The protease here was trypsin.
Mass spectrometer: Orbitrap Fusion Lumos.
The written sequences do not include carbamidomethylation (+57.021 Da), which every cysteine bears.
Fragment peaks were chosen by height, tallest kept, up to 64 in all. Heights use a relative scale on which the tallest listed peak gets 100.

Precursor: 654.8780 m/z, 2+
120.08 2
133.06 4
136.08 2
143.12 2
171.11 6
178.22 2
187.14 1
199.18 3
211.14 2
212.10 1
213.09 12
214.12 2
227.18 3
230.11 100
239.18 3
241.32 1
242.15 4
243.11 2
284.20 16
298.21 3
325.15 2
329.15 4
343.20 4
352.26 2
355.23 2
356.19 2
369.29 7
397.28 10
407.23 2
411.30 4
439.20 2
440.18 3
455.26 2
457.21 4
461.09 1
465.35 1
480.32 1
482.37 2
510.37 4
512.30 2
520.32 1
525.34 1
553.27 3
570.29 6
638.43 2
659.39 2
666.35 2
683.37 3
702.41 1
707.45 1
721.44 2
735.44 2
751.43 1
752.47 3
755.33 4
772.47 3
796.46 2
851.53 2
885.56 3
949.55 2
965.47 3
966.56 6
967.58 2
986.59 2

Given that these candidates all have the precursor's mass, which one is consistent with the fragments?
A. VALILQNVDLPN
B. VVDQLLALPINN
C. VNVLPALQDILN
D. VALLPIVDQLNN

It is A, VALILQNVDLPN.

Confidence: 99%
Peak labels: 133.06 y1, 143.12 a2, 171.11 b2, 199.18 int. LI-CO, 211.14 int. LP, 212.10 y2-H2O, 213.09 y2-NH3, 214.12 int. NV, 227.18 int. LI, 230.11 y2, 242.15 int. LQ, 243.11 int. QN, 284.20 b3, 298.21 int. ALI, 329.15 int. NVD, 343.20 y3, 355.23 int. ILQ, 356.19 int. LQN, 369.29 a4, 397.28 b4, 411.30 int. ALIL, 455.26 int. LQNV, 457.21 int. QNVD, 482.37 a5, 510.37 b5, 638.43 b6, 735.44 b7-NH3, 752.47 b7, 851.53 b8, 949.55 b9-NH3, 966.56 b9